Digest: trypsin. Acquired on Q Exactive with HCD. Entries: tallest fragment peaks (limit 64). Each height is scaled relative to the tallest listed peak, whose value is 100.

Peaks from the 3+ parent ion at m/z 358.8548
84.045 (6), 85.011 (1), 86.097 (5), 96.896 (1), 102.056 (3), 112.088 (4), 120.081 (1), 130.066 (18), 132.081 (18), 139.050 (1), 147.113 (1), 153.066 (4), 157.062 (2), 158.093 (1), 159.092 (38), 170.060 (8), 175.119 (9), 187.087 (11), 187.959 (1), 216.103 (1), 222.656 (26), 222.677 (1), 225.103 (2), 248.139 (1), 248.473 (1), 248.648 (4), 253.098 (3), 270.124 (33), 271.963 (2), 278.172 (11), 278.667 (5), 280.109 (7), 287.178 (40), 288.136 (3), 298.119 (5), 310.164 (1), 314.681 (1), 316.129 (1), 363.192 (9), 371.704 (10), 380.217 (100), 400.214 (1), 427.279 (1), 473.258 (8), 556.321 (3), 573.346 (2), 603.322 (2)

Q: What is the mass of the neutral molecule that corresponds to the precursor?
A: 1073.543 Da; that is (m/z − 1.00728) times 3.

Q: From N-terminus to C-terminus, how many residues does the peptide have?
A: Its length is 7 residues.

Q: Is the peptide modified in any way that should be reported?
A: None.

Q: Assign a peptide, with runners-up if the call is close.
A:
#1 EWWELRR (prob. 98%)

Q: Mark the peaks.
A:
84.045,E-H2O immonium
86.097,L/I immonium
102.056,a1
112.088,R-NH3 immonium
158.093,y1-NH3
159.092,W immonium
175.119,y1
222.656,y3++
278.172,y4-H2O++
278.667,y4-NH3++
287.178,y4++
288.136,a2
298.119,b2-H2O
316.129,b2
371.704,y5-NH3++
380.217,y5++
427.279,y3-NH3
473.258,y6++
556.321,y4-NH3
573.346,y4

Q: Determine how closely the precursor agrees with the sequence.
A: m/z calculated: 358.8542. Resulting error: +1.8 ppm.

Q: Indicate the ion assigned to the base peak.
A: m/z 380.217, ion y5++, the last 5 residues (WELRR), charge 2+.